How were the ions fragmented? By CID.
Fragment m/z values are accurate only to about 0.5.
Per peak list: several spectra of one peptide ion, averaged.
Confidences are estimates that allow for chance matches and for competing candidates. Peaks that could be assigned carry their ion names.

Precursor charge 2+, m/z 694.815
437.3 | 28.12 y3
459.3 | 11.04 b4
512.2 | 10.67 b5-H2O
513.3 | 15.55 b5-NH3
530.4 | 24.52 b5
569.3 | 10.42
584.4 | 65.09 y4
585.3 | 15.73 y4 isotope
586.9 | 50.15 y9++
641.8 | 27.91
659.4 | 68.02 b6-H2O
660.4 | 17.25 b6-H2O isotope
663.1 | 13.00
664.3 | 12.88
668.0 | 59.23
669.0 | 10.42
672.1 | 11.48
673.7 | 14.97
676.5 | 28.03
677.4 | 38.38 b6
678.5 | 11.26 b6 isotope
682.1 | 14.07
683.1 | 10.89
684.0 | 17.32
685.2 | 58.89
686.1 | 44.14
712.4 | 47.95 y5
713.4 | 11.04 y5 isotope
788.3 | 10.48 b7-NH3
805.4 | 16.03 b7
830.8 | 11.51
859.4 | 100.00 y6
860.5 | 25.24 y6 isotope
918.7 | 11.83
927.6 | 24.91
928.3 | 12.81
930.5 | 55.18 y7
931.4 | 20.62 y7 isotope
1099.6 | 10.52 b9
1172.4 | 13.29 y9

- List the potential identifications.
  SENQAFQFFDR
Conf.: 99%

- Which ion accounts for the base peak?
  m/z 859.4 is labelled y6, which refers to the last 6 residues (FQFFDR), charge 1+.